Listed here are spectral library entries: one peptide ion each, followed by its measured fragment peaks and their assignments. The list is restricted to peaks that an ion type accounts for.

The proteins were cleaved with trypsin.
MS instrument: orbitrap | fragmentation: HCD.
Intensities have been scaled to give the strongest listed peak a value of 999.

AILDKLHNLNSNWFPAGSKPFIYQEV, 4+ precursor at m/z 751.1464
101.071:160 imm. Q
102.055:151 imm. E
110.071:44 imm. H
118.086:270 y1
120.081:999 imm. F
136.076:682 imm. Y
141.102:90 int(PA-CO)
157.134:621 a2
159.092:964 imm. W
169.097:83 int(PA)
185.129:329 b2
202.083:52 int(NS)
217.133:113 int(FP-CO)
226.119:116 int(PAG)
228.135:47 int(NL)
229.118:488 y2-H2O
245.128:226 int(FP)
247.129:74 y2
258.109:70 int(QE)
292.130:104 int(YQ)
298.214:49 b3
313.149:78 int(PAGS)
357.178:70 y3-H2O
358.212:125 int(PFI)
375.187:32 y3
421.174:41 int(YQE)
441.247:198 int(PAGSK)
538.302:37 int(PAGSKP)
601.337:35 b11-H2O 2+
610.347:68 b11 2+
654.412:38 b6
658.360:96 b12-H2O 2+
667.365:188 b12 2+
760.404:106 b13 2+
791.481:60 b7
825.420:38 b14-NH3 2+
876.454:57 b23 3+
895.449:52 y7
905.528:48 b8
1018.625:46 b9
1132.634:47 b10
1149.604:72 y10-H2O
1316.706:40 b12-NH3
1318.673:61 y12-NH3
1333.723:145 b12
1335.708:111 y12
1666.850:44 b14
Confidence: 99%

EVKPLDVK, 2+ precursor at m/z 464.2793
101.108:13 imm. K
102.055:109 a1
129.103:384 y1-H2O
130.087:140 y1-NH3
147.113:236 y1
201.124:999 a2
211.109:51 b2-H2O
226.156:129 int(KP)
229.119:107 b2
246.182:64 y2
328.188:12 int(LDV)
341.220:11 y6-H2O 2+
341.713:12 y6-NH3 2+
350.225:478 y6 2+
357.215:26 b3
399.759:11 y7 2+
426.273:68 a4
454.268:212 b4
456.283:63 y4-H2O
474.295:129 y4
553.337:183 y5-H2O
571.345:14 y5
664.370:25 b6-H2O
681.432:19 y6-H2O
699.443:551 y6
Confidence: 99%